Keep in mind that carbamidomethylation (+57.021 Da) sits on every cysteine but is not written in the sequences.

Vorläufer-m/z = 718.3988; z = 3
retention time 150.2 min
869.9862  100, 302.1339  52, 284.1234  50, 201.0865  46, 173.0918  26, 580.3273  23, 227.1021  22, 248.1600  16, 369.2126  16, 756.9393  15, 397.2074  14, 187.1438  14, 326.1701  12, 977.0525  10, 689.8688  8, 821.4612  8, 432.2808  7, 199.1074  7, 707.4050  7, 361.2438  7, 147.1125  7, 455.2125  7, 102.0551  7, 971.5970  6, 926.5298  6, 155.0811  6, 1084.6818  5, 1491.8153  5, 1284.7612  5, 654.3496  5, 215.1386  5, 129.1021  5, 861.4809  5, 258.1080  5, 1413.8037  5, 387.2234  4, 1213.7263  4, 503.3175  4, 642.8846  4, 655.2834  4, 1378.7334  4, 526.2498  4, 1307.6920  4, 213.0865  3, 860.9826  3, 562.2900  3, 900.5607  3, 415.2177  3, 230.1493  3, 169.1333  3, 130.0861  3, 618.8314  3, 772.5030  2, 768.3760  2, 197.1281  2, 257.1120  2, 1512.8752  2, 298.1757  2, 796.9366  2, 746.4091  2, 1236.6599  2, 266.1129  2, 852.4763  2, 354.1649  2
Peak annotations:
102.06  immonium E
129.10  y1-H2O
130.09  y1-NH3
147.11  y1
173.09  a2
187.14  int TL-CO
197.13  int TL-H2O
199.11  int PE-CO
201.09  b2
215.14  int TL
227.10  int PE
230.15  y2-H2O
248.16  y2
284.12  b3-H2O
302.13  b3
326.17  int PEV
361.24  y3
387.22  a4
397.21  b4-H2O
415.22  b4
432.28  y4
455.21  int PEVE
503.32  y5
526.25  int PEVEA
642.88  y12^2
707.41  y13^2
756.94  y14^2
772.50  y7
821.46  y15^2
860.98  y16-H2O^2
861.48  y16-NH3^2
869.99  y16^2
900.56  y8
926.53  y17^2
971.60  y9
977.05  y18^2
1084.68  y10
1213.73  y11
1284.76  y12
1413.80  y13
1512.88  y14
Interpretation: AETLPEVEAELAQRIAALTK (confident)
Modified residues: none
Formula: C94H161N25O32
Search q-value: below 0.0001

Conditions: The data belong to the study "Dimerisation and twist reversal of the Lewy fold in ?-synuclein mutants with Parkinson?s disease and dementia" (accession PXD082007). This sample is of Homo sapiens origin. Sample conditions: material: brain; extract: sarkosyl-insoluble fraction; clinical group: Parkinson's disease; method: label-free LC-MS/MS, Q Exactive Plus. Cleaved with trypsin. The experiment used HCD for fragmentation.